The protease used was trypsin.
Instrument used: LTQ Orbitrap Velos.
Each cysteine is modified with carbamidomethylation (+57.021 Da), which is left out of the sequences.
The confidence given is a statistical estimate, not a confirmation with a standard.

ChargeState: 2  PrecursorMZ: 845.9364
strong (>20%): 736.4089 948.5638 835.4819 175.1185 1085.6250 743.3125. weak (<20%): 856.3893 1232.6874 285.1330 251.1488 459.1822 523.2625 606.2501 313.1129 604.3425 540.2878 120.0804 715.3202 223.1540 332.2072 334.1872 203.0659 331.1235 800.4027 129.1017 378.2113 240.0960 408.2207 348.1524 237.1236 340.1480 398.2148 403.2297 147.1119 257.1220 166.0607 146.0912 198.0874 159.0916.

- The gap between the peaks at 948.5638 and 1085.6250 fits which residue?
  Subtraction gives 137.0612, which matches the residue mass of histidine (H) (137.0589).

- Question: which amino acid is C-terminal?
  Arginine, i.e. R.

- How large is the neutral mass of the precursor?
  1689.858 Da [(m/z − 1.00728) × 2].

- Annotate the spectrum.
  - 120.0804: Imm-F
- 175.1185: y1
- 203.0659: b2
- 223.1540: int HL-28
- 251.1488: int HL
- 257.1220: int QQ
- 285.1330: int FH
- 313.1129: b3-18
- 331.1235: b3
- 334.1872: int PVH
- 398.2148: int FHL
- 403.2297: y3
- 459.1822: b4
- 523.2625: y4-17
- 540.2878: y4
- 606.2501: b5
- 736.4089: y6
- 743.3125: b6
- 835.4819: y7
- 856.3893: b7
- 948.5638: y8
- 1085.6250: y9
- 1232.6874: y10

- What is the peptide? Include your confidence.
  DSQQFHLVPVHLDR (99%)

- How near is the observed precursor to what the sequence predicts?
  Against the calculated m/z of 845.9366, the error is -0.3 ppm.

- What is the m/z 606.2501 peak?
  The ion b5 gives the peak at m/z 606.2501; it corresponds to the first 5 residues (DSQQF), charge 1+.

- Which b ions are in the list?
  b2, b3, b4, b5, b6 and b7.

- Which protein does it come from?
  Ribonuclease 7 (RNASE7, Q9H1E1), residues 141 to 154.